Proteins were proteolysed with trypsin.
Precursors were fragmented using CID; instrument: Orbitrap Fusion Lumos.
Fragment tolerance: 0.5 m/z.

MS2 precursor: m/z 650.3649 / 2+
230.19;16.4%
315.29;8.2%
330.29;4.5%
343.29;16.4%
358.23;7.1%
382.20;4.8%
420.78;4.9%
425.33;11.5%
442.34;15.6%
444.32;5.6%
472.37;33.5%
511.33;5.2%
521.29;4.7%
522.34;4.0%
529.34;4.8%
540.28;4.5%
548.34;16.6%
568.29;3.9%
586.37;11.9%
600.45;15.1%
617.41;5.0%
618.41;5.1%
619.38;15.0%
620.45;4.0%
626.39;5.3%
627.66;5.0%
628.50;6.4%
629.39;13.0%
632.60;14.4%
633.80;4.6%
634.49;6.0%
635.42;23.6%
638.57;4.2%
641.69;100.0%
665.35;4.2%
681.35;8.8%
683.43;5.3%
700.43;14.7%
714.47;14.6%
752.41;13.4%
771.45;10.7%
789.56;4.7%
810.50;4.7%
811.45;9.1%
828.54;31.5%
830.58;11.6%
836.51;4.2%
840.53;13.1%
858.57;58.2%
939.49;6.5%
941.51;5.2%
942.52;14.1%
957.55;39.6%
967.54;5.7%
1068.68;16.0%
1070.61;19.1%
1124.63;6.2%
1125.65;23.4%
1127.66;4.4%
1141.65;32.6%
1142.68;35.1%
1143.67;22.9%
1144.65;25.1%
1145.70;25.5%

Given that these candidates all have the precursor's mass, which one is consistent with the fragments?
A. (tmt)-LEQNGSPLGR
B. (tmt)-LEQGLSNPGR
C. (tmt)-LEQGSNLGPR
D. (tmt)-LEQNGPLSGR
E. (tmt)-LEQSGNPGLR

(tmt)-LEQNGSPLGR, option A. Matched ions (b and y): 14 for A, 8 for B, 9 for C, 12 for D and 9 for E.

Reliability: 99%
Fragment ions: 315.29 is a1; 343.29 is b1; 425.33 is y4-NH3; 442.34 is y4; 444.32 is a2; 472.37 is b2; 511.33 is y5-H2O; 529.34 is y5; 586.37 is y6; 600.45 is b3; 641.69 is parent-H2O^2; 683.43 is y7-NH3; 700.43 is y7; 714.47 is b4; 771.45 is b5; 810.50 is y8-H2O; 811.45 is y8-NH3; 828.54 is y8; 840.53 is b6-H2O; 858.57 is b6; 939.49 is y9-H2O; 957.55 is y9; 1068.68 is b8; 1125.65 is b9